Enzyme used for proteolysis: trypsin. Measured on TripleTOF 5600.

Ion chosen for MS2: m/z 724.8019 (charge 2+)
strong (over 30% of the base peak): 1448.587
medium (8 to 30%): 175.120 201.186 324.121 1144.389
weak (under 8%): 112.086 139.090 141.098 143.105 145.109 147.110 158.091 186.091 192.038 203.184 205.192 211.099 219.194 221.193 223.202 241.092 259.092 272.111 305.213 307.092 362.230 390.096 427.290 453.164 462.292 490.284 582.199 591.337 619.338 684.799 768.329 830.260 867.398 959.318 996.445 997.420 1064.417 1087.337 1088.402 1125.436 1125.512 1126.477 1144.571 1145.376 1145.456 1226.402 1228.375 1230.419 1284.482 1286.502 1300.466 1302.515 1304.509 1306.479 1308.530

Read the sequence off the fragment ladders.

Taking the precursor at m/z 724.8019 with its charge of 2+, we get a neutral mass of 1447.589 Da.

y ions in order from the C-terminus, measured from water plus a proton (19.018):
y1 175.120: +156.102 = R
y2 324.121: +149.001 = C(+45.99)
y3 453.164: +129.043 = E
y4 582.199: +129.035 = E
y6 830.260: +248.061 = maybe C(+45.99) + V; order not shown
y7 959.318: +129.058 = E
Step from the final y ion to the whole peptide (MH+): 489.28 = maybe A + N, or G + Q, after taking off the terminal +304.21; order not shown

Start at 1.007 (a proton) and follow the b series from the N-terminus:
b1 362.230: +361.223 = G with the terminal +304.21
b2 490.284: +128.054 = Q
b3 619.338: +129.054 = E
b4 768.329: +148.991 = C(+45.99)
b5 867.398: +99.069 = V
b6 996.445: +129.047 = E
(MH+ - H2O) less the final b ion: 434.14 = a gap, left open

(itraq8)-GQEC(mmts)VEEC(mmts)R matches; calculated mass 1447.587 Da.

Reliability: very strong
Assignments: 1448.587 is p; 324.121 is y2; 175.120 is y1; 453.164 is y3; 362.230 is b1; 619.338 is b3; 768.329 is b4; 490.284 is b2; 996.445 is b6; 959.318 is y7; 462.292 is a2; 307.092 is y2-NH3; 112.086 is imm(R-NH3); 158.091 is y1-NH3; 867.398 is b5; 582.199 is y4; 591.337 is a3; 830.260 is y6; 305.213 is cleaved tag